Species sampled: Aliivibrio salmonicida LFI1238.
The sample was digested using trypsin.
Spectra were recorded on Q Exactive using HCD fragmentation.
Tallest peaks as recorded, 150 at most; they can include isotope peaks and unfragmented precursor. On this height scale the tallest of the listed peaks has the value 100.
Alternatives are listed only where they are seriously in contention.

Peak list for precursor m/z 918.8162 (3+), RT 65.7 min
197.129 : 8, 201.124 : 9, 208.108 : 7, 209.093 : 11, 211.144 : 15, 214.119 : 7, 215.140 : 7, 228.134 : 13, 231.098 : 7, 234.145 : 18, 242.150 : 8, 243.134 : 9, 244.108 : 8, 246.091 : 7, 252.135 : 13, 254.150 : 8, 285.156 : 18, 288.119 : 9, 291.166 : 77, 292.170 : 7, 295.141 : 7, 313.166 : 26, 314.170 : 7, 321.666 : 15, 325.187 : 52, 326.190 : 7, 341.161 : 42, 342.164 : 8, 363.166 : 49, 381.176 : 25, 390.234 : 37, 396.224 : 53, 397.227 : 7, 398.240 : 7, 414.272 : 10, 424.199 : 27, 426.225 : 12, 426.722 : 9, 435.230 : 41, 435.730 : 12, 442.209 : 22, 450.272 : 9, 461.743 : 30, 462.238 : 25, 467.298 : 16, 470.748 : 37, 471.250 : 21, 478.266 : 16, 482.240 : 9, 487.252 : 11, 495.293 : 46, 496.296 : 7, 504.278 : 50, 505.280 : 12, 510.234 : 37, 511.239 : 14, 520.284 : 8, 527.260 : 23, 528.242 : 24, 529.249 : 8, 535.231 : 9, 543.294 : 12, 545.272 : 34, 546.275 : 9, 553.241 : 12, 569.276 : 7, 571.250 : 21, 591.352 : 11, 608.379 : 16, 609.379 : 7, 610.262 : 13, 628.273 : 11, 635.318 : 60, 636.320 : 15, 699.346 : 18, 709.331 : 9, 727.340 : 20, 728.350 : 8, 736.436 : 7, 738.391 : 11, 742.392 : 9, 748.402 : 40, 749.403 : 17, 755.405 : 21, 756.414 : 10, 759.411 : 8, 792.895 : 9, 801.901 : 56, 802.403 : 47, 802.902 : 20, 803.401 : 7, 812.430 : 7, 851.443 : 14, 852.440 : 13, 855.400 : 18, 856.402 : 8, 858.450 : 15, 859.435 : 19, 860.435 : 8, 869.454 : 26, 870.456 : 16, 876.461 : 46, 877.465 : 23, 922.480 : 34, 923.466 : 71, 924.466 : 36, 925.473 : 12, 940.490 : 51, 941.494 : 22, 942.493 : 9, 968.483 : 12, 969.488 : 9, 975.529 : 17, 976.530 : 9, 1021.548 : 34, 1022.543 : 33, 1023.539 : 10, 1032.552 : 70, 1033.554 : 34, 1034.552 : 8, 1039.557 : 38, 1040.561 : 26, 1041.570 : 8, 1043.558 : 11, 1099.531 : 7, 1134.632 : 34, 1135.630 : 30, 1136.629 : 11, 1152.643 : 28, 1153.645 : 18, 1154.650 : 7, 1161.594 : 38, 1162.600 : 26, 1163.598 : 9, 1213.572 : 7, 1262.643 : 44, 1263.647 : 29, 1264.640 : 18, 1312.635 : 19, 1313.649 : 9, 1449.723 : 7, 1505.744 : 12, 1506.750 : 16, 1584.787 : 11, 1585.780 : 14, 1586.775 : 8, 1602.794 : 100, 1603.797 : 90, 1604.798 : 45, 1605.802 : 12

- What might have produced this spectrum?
  QPATFPLNAVIPGWTEGVQLMNVGSK
P(correct): 0.99

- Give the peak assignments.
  [(208.108, "b(2)-18"), (209.093, "b(2)-17"), (211.144, "int(PL)"), (214.119, "int(NV)"), (228.134, "int(LN)"), (231.098, "int(TE)"), (234.145, "y(2)"), (242.150, "int(QL)"), (244.108, "int(GW)"), (246.091, "int(MN)"), (285.156, "int(NAV)"), (288.119, "int(TEG)"), (291.166, "y(3)"), (292.170, "y(3) M+1"), (325.187, "int(PLN)"), (326.190, "int(PLN) M+1"), (341.161, "int(PGW)"), (342.164, "int(PGW) M+1"), (381.176, "b(4)-17"), (390.234, "y(4)"), (396.224, "int(PLNA)"), (397.227, "int(PLNA) M+1"), (398.240, "int(LNAV)"), (442.209, "int(PGWT)"), (487.252, "y(5)-17"), (495.293, "int(PLNAV)"), (496.296, "int(PLNAV) M+1"), (504.278, "y(5)"), (505.280, "y(5) M+1"), (527.260, "b(5)-18"), (528.242, "b(5)-17"), (529.249, "b(5)-17 M+1"), (545.272, "b(5)"), (546.275, "b(5) M+1"), (571.250, "int(PGWTE)"), (608.379, "int(PLNAVI)"), (609.379, "int(PLNAVI) M+1"), (628.273, "int(PGWTEG)"), (635.318, "y(6)"), (636.320, "y(6) M+1"), (748.402, "y(7)"), (749.403, "y(7) M+1"), (755.405, "b(7)"), (756.414, "b(7) M+1"), (792.895, "y(15)-18^2+"), (801.901, "y(15)^2+"), (802.403, "y(15)^2+ M+1"), (802.902, "y(15)^2+ M+2"), (803.401, "y(15)^2+ M+3"), (851.443, "b(8)-18"), (852.440, "b(8)-18 M+1"), (858.450, "y(16)^2+"), (859.435, "y(8)-17"), (860.435, "y(8)-17 M+1"), (869.454, "b(8)"), (870.456, "b(8) M+1"), (876.461, "y(8)"), (877.465, "y(8) M+1"), (922.480, "b(9)-18"), (923.466, "b(9)-17"), (924.466, "b(9)-17 M+1"), (925.473, "b(9)-17 M+2"), (940.490, "b(9)"), (941.494, "b(9) M+1"), (942.493, "b(9) M+2"), (975.529, "y(9)"), (976.530, "y(9) M+1"), (1021.548, "b(10)-18"), (1022.543, "b(10)-18 M+1"), (1023.539, "b(10)-18 M+2"), (1032.552, "y(10)"), (1033.554, "y(10) M+1"), (1034.552, "y(10) M+2"), (1039.557, "b(10)"), (1040.561, "b(10) M+1"), (1041.570, "b(10) M+2"), (1134.632, "b(11)-18"), (1135.630, "b(11)-18 M+1"), (1136.629, "b(11)-18 M+2"), (1152.643, "b(11)"), (1153.645, "b(11) M+1"), (1154.650, "b(11) M+2"), (1161.594, "y(11)"), (1162.600, "y(11) M+1"), (1163.598, "y(11) M+2"), (1262.643, "y(12)"), (1263.647, "y(12) M+1"), (1264.640, "y(12) M+2"), (1505.744, "y(14)"), (1506.750, "y(14) M+1"), (1584.787, "y(15)-18"), (1585.780, "y(15)-17"), (1586.775, "y(15)-17 M+1"), (1602.794, "y(15)"), (1603.797, "y(15) M+1"), (1604.798, "y(15) M+2"), (1605.802, "y(15) M+3")]

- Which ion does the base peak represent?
  Peak at m/z 1602.794, assigned y(15): the last 15 residues (PGWTEGVQLMNVGSK), charge 1+.